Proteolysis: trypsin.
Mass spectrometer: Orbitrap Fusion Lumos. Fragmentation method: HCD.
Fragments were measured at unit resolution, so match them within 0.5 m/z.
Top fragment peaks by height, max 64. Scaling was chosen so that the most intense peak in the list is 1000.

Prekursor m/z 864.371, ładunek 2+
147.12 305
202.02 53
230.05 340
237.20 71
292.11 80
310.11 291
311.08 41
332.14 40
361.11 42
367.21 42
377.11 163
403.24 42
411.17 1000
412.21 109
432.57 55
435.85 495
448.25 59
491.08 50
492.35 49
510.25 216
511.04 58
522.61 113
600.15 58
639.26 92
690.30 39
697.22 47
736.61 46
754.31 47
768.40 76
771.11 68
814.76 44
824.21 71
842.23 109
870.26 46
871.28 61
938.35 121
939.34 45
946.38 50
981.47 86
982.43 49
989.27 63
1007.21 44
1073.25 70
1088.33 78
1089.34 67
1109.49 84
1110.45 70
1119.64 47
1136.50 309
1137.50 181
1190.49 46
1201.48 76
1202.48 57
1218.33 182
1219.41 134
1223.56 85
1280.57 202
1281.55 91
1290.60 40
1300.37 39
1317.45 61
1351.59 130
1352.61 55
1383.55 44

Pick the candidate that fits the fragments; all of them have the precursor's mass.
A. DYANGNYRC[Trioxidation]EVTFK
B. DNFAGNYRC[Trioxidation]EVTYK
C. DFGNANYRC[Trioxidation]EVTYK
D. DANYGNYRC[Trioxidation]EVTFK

Which one? B, DNFAGNYRC[Trioxidation]EVTYK. How many b and y ions match? 2 for A, 17 for B, 12 for C and 2 for D.

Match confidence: 0.90
Matched peaks: 411.17 (y3), 230.05 (b2), 147.12 (y1), 310.11 (y2), 510.25 (y4), 1280.57 (y10), 1218.33 (b10), 377.11 (b3), 1219.41 (b10 iso1), 1351.59 (y11), 938.35 (b8), 412.21 (y3 iso1), 639.26 (y5), 1281.55 (y10 iso1), 1223.56 (y9), 1109.49 (y8), 292.11 (y2-H2O), 1201.48 (b10-NH3), 1110.45 (y8 iso1), 1089.34 (b9), 1317.45 (b11), 448.25 (b4), 1202.48 (b10-NH3 iso1), 1352.61 (y11 iso1), 202.02 (a2), 946.38 (y7), 754.31 (a7), 1190.49 (a10), 939.34 (b8 iso1), 1300.37 (b11-NH3)